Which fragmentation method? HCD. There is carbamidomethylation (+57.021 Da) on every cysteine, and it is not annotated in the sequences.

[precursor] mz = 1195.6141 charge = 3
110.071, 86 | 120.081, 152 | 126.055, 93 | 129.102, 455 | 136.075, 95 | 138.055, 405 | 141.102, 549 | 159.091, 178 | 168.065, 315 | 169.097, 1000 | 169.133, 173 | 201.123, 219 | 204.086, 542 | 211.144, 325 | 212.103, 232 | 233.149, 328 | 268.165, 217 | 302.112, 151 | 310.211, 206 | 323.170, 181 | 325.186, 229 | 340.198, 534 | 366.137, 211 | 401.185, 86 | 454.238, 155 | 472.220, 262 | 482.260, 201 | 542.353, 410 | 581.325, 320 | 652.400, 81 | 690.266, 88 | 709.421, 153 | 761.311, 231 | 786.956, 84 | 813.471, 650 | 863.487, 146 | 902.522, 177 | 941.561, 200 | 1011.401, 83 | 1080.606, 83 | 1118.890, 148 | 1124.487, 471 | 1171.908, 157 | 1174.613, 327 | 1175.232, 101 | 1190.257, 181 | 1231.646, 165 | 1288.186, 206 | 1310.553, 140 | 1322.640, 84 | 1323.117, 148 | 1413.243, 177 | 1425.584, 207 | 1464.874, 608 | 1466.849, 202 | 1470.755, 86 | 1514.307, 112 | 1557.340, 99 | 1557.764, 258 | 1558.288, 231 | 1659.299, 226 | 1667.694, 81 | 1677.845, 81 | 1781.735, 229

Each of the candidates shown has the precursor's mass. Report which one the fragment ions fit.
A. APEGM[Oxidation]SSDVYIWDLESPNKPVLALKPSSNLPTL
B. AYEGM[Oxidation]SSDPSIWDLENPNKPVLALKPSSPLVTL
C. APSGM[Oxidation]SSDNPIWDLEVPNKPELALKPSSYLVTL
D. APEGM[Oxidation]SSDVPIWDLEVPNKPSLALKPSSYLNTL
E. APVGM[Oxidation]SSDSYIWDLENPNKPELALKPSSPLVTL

Answer: E

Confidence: secure, 99%
Annotated peaks:
- 169.097: b2
- 813.471: y8
- 1464.874: y14
- 141.102: a2
- 340.198: int(PNK)
- 1124.487: b11
- 542.353: y5
- 233.149: y2
- 211.144: int(PL)
- 581.325: int(PSSPLV)
- 472.220: b5
- 212.103: int(NP)
- 761.311: b8
- 325.186: b4
- 1781.735: b16
- 201.123: int(VT)
- 268.165: b3
- 1425.584: b13
- 310.211: int(PLV)
- 482.260: int(PSSPL)
- 941.561: y9
- 159.091: immonium W
- 902.522: y17^2
- 454.238: int(NPNK)
- 302.112: int(WD)
- 1310.553: b12
- 136.075: immonium Y
- 401.185: int(PVGM[Oxidation])
- 1322.640: b24^2
- 1011.401: b10
- 1080.606: y20^2
- 652.400: int(PELALK)
- 1667.694: b15